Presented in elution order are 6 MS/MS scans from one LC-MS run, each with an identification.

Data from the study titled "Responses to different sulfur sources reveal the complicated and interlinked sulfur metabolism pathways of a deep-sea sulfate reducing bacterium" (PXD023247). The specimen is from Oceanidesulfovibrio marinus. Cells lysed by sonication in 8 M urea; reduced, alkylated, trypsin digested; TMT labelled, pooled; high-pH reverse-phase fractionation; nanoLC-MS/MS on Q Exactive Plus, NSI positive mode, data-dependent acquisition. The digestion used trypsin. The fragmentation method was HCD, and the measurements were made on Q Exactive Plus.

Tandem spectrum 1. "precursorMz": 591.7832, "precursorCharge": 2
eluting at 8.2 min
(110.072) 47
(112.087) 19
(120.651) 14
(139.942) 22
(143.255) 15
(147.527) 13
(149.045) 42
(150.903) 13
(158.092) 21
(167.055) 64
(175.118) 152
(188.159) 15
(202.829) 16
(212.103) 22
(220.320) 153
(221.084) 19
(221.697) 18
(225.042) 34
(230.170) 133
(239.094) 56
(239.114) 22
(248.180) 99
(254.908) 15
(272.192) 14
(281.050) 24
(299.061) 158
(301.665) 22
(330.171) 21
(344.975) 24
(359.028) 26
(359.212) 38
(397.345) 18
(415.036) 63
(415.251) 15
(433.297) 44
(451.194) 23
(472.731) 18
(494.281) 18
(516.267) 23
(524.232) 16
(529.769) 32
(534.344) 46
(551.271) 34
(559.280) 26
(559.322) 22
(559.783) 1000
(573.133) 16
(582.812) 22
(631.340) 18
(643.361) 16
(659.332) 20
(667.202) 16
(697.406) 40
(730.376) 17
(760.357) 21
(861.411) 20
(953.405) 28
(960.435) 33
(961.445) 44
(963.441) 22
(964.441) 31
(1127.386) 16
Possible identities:
#1 (+229.16)-EYHAMM(+15.99)R [85%]
#2 (+229.16)-EYHAM(+15.99)MR [5%]
Marked peaks for the first candidate:
(110.072) 47 [Imm-H]
(112.087) 19 [Imm-R-NH3]
(120.651) 14 [n/a]
(139.942) 22 [n/a]
(143.255) 15 [n/a]
(147.527) 13 [n/a]
(149.045) 42 [n/a]
(150.903) 13 [n/a]
(158.092) 21 [y1-NH3]
(167.055) 64 [n/a]
(175.118) 152 [y1]
(188.159) 15 [n/a]
(202.829) 16 [n/a]
(212.103) 22 [n/a]
(220.320) 153 [n/a]
(221.084) 19 [n/a]
(221.697) 18 [n/a]
(225.042) 34 [n/a]
(230.170) 133 [whole tag]
(239.094) 56 [n/a]
(239.114) 22 [n/a]
(248.180) 99 [n/a]
(254.908) 15 [n/a]
(272.192) 14 [n/a]
(281.050) 24 [n/a]
(299.061) 158 [n/a]
(301.665) 22 [n/a]
(330.171) 21 [n/a]
(344.975) 24 [n/a]
(359.028) 26 [n/a]
(359.212) 38 [b1]
(397.345) 18 [n/a]
(415.036) 63 [n/a]
(415.251) 15 [n/a]
(433.297) 44 [n/a]
(451.194) 23 [n/a]
(472.731) 18 [n/a]
(494.281) 18 [a2]
(516.267) 23 [n/a]
(524.232) 16 [y4]
(529.769) 32 [n/a]
(534.344) 46 [n/a]
(551.271) 34 [n/a]
(559.280) 26 [n/a]
(559.322) 22 [n/a]
(559.783) 1000 [precursor-CH4SO++]
(573.133) 16 [n/a]
(582.812) 22 [n/a]
(631.340) 18 [a3]
(643.361) 16 [n/a]
(659.332) 20 [b3]
(667.202) 16 [n/a]
(697.406) 40 [n/a]
(730.376) 17 [b4]
(760.357) 21 [y6-CH4SO]
(861.411) 20 [b5]
(953.405) 28 [n/a]
(960.435) 33 [n/a]
(961.445) 44 [n/a]
(963.441) 22 [n/a]
(964.441) 31 [n/a]
(1127.386) 16 [n/a]

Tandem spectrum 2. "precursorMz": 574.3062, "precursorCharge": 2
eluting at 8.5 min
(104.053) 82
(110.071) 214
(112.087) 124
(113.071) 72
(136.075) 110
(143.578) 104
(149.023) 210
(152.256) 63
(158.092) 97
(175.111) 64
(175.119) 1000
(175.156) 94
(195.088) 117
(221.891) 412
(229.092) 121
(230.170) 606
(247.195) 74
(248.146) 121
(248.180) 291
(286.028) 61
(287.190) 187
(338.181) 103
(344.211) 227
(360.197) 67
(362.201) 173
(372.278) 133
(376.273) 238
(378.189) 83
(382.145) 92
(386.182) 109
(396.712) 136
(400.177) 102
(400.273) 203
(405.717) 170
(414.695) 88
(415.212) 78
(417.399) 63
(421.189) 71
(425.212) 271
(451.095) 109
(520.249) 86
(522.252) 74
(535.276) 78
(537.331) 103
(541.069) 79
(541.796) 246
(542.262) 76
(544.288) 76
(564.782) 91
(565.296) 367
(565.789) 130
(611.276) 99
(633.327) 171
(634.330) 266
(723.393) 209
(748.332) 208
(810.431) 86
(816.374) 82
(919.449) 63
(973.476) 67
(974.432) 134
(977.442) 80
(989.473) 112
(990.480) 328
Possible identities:
#1 (+229.16)-GLHGESYR [99%]
Marked peaks:
(104.053) 82 [n/a]
(110.071) 214 [Imm-H]
(112.087) 124 [Imm-R-NH3]
(113.071) 72 [n/a]
(136.075) 110 [Imm-Y]
(143.578) 104 [n/a]
(149.023) 210 [n/a]
(152.256) 63 [n/a]
(158.092) 97 [y1-NH3]
(175.111) 64 [n/a]
(175.119) 1000 [y1]
(175.156) 94 [n/a]
(195.088) 117 [internal HG]
(221.891) 412 [n/a]
(229.092) 121 [n/a]
(230.170) 606 [whole tag]
(247.195) 74 [n/a]
(248.146) 121 [n/a]
(248.180) 291 [n/a]
(286.028) 61 [n/a]
(287.190) 187 [b1]
(338.181) 103 [y2]
(344.211) 227 [n/a]
(360.197) 67 [n/a]
(362.201) 173 [b5++]
(372.278) 133 [a2]
(376.273) 238 [n/a]
(378.189) 83 [n/a]
(382.145) 92 [n/a]
(386.182) 109 [n/a]
(396.712) 136 [b6-H2O++]
(400.177) 102 [n/a]
(400.273) 203 [b2]
(405.717) 170 [b6++]
(414.695) 88 [n/a]
(415.212) 78 [n/a]
(417.399) 63 [n/a]
(421.189) 71 [n/a]
(425.212) 271 [y3]
(451.095) 109 [n/a]
(520.249) 86 [n/a]
(522.252) 74 [n/a]
(535.276) 78 [n/a]
(537.331) 103 [b3]
(541.069) 79 [n/a]
(541.796) 246 [n/a]
(542.262) 76 [n/a]
(544.288) 76 [n/a]
(564.782) 91 [n/a]
(565.296) 367 [precursor-H2O++]
(565.789) 130 [precursor-NH3++]
(611.276) 99 [y5]
(633.327) 171 [n/a]
(634.330) 266 [n/a]
(723.393) 209 [b5]
(748.332) 208 [y6]
(810.431) 86 [b6]
(816.374) 82 [n/a]
(919.449) 63 [n/a]
(973.476) 67 [n/a]
(974.432) 134 [n/a]
(977.442) 80 [n/a]
(989.473) 112 [n/a]
(990.480) 328 [n/a]

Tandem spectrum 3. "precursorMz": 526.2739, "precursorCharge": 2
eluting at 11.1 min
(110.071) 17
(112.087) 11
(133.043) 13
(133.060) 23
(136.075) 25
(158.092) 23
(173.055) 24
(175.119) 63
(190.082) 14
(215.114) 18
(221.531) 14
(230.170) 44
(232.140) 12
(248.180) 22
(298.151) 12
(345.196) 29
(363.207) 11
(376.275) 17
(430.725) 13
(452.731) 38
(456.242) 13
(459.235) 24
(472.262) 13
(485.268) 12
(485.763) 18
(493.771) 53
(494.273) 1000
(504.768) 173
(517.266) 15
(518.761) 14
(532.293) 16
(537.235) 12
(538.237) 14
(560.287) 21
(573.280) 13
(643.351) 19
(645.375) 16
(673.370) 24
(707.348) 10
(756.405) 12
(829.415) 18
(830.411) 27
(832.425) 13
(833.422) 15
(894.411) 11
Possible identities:
#1 (+229.16)-DTNLM(+15.99)GR [90%]
Marked peaks:
(110.071) 17 [n/a]
(112.087) 11 [Imm-R-NH3]
(133.043) 13 [n/a]
(133.060) 23 [n/a]
(136.075) 25 [n/a]
(158.092) 23 [y1-NH3]
(173.055) 24 [n/a]
(175.119) 63 [y1]
(190.082) 14 [n/a]
(215.114) 18 [y2-NH3]
(221.531) 14 [n/a]
(230.170) 44 [whole tag]
(232.140) 12 [y2]
(248.180) 22 [n/a]
(298.151) 12 [n/a]
(345.196) 29 [b1]
(363.207) 11 [n/a]
(376.275) 17 [n/a]
(430.725) 13 [n/a]
(452.731) 38 [n/a]
(456.242) 13 [n/a]
(459.235) 24 [n/a]
(472.262) 13 [n/a]
(485.268) 12 [n/a]
(485.763) 18 [n/a]
(493.771) 53 [n/a]
(494.273) 1000 [precursor-CH4SO++]
(504.768) 173 [n/a]
(517.266) 15 [precursor-H2O++]
(518.761) 14 [n/a]
(532.293) 16 [a3]
(537.235) 12 [n/a]
(538.237) 14 [n/a]
(560.287) 21 [b3]
(573.280) 13 [n/a]
(643.351) 19 [y6-CH4SO]
(645.375) 16 [a4]
(673.370) 24 [b4]
(707.348) 10 [y6]
(756.405) 12 [b5-CH4SO]
(829.415) 18 [n/a]
(830.411) 27 [n/a]
(832.425) 13 [n/a]
(833.422) 15 [n/a]
(894.411) 11 [n/a]

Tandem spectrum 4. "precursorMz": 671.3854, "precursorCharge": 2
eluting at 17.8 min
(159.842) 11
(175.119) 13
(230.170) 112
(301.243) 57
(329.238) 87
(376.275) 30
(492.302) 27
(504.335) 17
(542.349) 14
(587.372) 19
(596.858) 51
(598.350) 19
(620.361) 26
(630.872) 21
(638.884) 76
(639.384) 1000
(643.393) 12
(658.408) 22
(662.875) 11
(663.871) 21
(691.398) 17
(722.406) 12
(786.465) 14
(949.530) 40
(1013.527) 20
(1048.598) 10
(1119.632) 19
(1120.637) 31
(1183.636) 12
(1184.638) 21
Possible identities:
#1 (+229.16)-VYQAM(+15.99)QK(+229.16) [99%]
Marked peaks:
(159.842) 11 [n/a]
(175.119) 13 [n/a]
(230.170) 112 [whole tag]
(301.243) 57 [a1]
(329.238) 87 [b1]
(376.275) 30 [y1]
(492.302) 27 [b2]
(504.335) 17 [y2]
(542.349) 14 [n/a]
(587.372) 19 [y3-CH4SO]
(596.858) 51 [n/a]
(598.350) 19 [n/a]
(620.361) 26 [b3]
(630.872) 21 [n/a]
(638.884) 76 [n/a]
(639.384) 1000 [precursor-CH4SO++]
(643.393) 12 [n/a]
(658.408) 22 [y4-CH4SO]
(662.875) 11 [precursor-NH3++]
(663.871) 21 [n/a]
(691.398) 17 [b4]
(722.406) 12 [y4]
(786.465) 14 [y5-CH4SO]
(949.530) 40 [y6-CH4SO]
(1013.527) 20 [y6]
(1048.598) 10 [n/a]
(1119.632) 19 [n/a]
(1120.637) 31 [n/a]
(1183.636) 12 [n/a]
(1184.638) 21 [n/a]

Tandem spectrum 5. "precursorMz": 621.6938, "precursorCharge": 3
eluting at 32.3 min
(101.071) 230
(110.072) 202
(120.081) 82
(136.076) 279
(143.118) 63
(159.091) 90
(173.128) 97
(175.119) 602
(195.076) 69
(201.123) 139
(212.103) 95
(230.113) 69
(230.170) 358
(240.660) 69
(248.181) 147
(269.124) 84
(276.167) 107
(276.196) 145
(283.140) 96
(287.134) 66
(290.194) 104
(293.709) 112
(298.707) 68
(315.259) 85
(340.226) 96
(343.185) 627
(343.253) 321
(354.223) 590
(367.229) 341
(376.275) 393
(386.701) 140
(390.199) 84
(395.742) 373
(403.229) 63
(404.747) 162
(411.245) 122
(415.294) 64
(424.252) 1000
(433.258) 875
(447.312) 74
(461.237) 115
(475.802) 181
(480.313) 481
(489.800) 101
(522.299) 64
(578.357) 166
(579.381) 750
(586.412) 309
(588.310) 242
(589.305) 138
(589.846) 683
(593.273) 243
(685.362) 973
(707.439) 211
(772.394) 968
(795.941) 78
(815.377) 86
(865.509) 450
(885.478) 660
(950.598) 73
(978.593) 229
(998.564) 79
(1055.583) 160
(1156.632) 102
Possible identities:
#1 (+229.16)-HLVQTGIISPGQLDR [99%]
Marked peaks:
(101.071) 230 [Imm-Q]
(110.072) 202 [Imm-H]
(120.081) 82 [n/a]
(136.076) 279 [n/a]
(143.118) 63 [n/a]
(159.091) 90 [n/a]
(173.128) 97 [internal IS-CO]
(175.119) 602 [y1]
(195.076) 69 [n/a]
(201.123) 139 [internal IS]
(212.103) 95 [internal QT-H2O]
(230.113) 69 [internal QT]
(230.170) 358 [whole tag]
(240.660) 69 [b2++]
(248.181) 147 [n/a]
(269.124) 84 [internal QTG-H2O]
(276.167) 107 [n/a]
(276.196) 145 [n/a]
(283.140) 96 [internal PGQ]
(287.134) 66 [internal QTG]
(290.194) 104 [b3++]
(293.709) 112 [n/a]
(298.707) 68 [n/a]
(315.259) 85 [n/a]
(340.226) 96 [n/a]
(343.185) 627 [y6++]
(343.253) 321 [n/a]
(354.223) 590 [b4++]
(367.229) 341 [b1]
(376.275) 393 [n/a]
(386.701) 140 [y7++]
(390.199) 84 [n/a]
(395.742) 373 [b5-H2O++]
(403.229) 63 [y3]
(404.747) 162 [b5++]
(411.245) 122 [n/a]
(415.294) 64 [n/a]
(424.252) 1000 [b6-H2O++]
(433.258) 875 [b6++]
(447.312) 74 [n/a]
(461.237) 115 [n/a]
(475.802) 181 [n/a]
(480.313) 481 [b2]
(489.800) 101 [b7++]
(522.299) 64 [n/a]
(578.357) 166 [n/a]
(579.381) 750 [b3]
(586.412) 309 [n/a]
(588.310) 242 [y5]
(589.305) 138 [n/a]
(589.846) 683 [n/a]
(593.273) 243 [n/a]
(685.362) 973 [y6]
(707.439) 211 [b4]
(772.394) 968 [y7]
(795.941) 78 [n/a]
(815.377) 86 [n/a]
(865.509) 450 [b6]
(885.478) 660 [y8]
(950.598) 73 [a7]
(978.593) 229 [b7]
(998.564) 79 [y9]
(1055.583) 160 [y10]
(1156.632) 102 [y11]

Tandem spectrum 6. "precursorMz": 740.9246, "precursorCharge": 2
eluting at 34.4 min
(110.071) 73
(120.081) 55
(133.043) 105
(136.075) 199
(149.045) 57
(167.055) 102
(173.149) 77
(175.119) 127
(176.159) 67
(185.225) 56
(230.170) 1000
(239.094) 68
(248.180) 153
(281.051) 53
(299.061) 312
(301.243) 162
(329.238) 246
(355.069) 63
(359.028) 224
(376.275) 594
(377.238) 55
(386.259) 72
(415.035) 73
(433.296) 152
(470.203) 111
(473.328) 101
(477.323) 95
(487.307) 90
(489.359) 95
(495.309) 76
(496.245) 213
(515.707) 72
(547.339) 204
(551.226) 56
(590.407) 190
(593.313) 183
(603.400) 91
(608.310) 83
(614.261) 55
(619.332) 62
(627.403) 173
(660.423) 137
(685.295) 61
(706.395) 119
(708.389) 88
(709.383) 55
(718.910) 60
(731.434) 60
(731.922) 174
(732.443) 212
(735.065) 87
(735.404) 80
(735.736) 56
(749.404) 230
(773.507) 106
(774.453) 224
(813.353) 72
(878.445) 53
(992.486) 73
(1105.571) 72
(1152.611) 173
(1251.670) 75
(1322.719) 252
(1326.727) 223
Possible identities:
#1 (+229.16)-VGTFDENLK(+229.16) [99%]
Marked peaks:
(110.071) 73 [n/a]
(120.081) 55 [Imm-F]
(133.043) 105 [n/a]
(136.075) 199 [n/a]
(149.045) 57 [n/a]
(167.055) 102 [n/a]
(173.149) 77 [n/a]
(175.119) 127 [n/a]
(176.159) 67 [n/a]
(185.225) 56 [n/a]
(230.170) 1000 [whole tag]
(239.094) 68 [n/a]
(248.180) 153 [n/a]
(281.051) 53 [n/a]
(299.061) 312 [n/a]
(301.243) 162 [a1]
(329.238) 246 [b1]
(355.069) 63 [n/a]
(359.028) 224 [n/a]
(376.275) 594 [y1]
(377.238) 55 [n/a]
(386.259) 72 [b2]
(415.035) 73 [n/a]
(433.296) 152 [n/a]
(470.203) 111 [n/a]
(473.328) 101 [n/a]
(477.323) 95 [n/a]
(487.307) 90 [b3]
(489.359) 95 [y2]
(495.309) 76 [n/a]
(496.245) 213 [n/a]
(515.707) 72 [n/a]
(547.339) 204 [n/a]
(551.226) 56 [n/a]
(590.407) 190 [n/a]
(593.313) 183 [n/a]
(603.400) 91 [y3]
(608.310) 83 [n/a]
(614.261) 55 [n/a]
(619.332) 62 [n/a]
(627.403) 173 [n/a]
(660.423) 137 [n/a]
(685.295) 61 [n/a]
(706.395) 119 [n/a]
(708.389) 88 [n/a]
(709.383) 55 [n/a]
(718.910) 60 [n/a]
(731.434) 60 [n/a]
(731.922) 174 [precursor-H2O++]
(732.443) 212 [y4]
(735.065) 87 [n/a]
(735.404) 80 [n/a]
(735.736) 56 [n/a]
(749.404) 230 [b5]
(773.507) 106 [n/a]
(774.453) 224 [n/a]
(813.353) 72 [n/a]
(878.445) 53 [b6]
(992.486) 73 [b7]
(1105.571) 72 [b8]
(1152.611) 173 [y8]
(1251.670) 75 [n/a]
(1322.719) 252 [n/a]
(1326.727) 223 [n/a]